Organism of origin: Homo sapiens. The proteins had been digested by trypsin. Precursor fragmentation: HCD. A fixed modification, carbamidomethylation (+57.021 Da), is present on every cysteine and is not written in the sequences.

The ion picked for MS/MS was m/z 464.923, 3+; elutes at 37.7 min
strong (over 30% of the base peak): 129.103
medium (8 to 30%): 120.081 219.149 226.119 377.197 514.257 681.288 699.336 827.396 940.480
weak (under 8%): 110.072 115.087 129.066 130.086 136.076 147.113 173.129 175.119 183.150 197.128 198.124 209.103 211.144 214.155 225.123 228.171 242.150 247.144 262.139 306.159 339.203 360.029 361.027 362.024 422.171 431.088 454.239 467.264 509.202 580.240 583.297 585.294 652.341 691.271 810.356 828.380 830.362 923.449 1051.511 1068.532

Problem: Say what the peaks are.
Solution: 175.12 (y(1)+ +R); 306.16 (y(2)+ +M); 377.20 (y(3)+ +A); 514.26 (y(4)+ +H); 585.29 (y(5)+ +A); 699.34 (y(6)+ +N); 827.40 (y(7)+ +Q); 940.48 (y(8)+ +L); 1068.53 (y(9)+ +Q); 583.30 (y(10)++ +P); 228.17 (b(2)+ +VK); 923.45 (y(8)-NH3+); 1051.51 (y(9)-NH3+); 211.14 (b(2)-NH3+); 339.20 (b(6)-NH3++); 467.26 (int. PQLQ); 652.34 (int. PQLQNA); 110.07 (imm. H)

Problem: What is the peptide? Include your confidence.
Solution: VKPQLQNAHAMR - 0.99
Likely also present: VFTASCDK, charge 2, m/z 464.22; its peaks: 147.11 (y(1)+); 247.14 (b(2)+); 262.14 (y(2)+); 422.17 (y(3)+); 509.20 (y(4)+); 580.24 (y(5)+); 681.29 (y(6)+)